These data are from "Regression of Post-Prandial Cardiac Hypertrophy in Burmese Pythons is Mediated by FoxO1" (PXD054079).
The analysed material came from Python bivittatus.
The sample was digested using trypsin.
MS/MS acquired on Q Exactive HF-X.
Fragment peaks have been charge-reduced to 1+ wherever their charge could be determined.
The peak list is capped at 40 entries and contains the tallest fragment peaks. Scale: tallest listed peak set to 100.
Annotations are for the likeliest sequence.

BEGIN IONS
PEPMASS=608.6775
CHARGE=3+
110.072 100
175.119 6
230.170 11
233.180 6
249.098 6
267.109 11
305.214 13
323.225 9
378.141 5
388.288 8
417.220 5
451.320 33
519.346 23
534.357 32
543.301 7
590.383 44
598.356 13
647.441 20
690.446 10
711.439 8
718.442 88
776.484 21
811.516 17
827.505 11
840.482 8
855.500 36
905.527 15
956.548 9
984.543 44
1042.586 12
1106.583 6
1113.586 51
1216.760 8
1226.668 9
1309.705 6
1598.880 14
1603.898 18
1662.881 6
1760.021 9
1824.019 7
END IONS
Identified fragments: 451.320: y1 +K(+304.21), 598.356: y2 +M(+15.99), 711.439: y3 +L, 840.482: y4 +E, 1106.583: y6 +HE, 519.346: b2 +(+304.21)-TI, 590.383: b3 +A, 718.442: b4 +Q, 855.500: b5 +H, 984.543: b6 +E, 1113.586: b7 +E, 1226.668: b8 +L, 534.357: y2-64, 647.441: y3-64, 776.484: y4-64, 905.527: y5-64, 1042.586: y6-64, 1309.705: b9-64, 690.446: a4, 827.505: a5, 956.548: a6, 1824.019: p, 249.098: internal-HE-18, 267.109: internal-HE, 110.072: H immonium, 305.214: tag ion
Hits:
  (+304.21)-TIAQHEELM(+15.99)K(+304.21): 99%
Modifications: a TMTpro tag on the N-terminus, oxidation on M9 and a TMTpro tag on K10; Monoisotopic mass: 1823.0108 Da; Mass error: -0.1 ppm; Backbone bonds with an ion: 8 of 9; Organism: Python bivittatus; Precursor neutral mass: 1823.011 Da; Order not fixed by the main ion series: T1-I2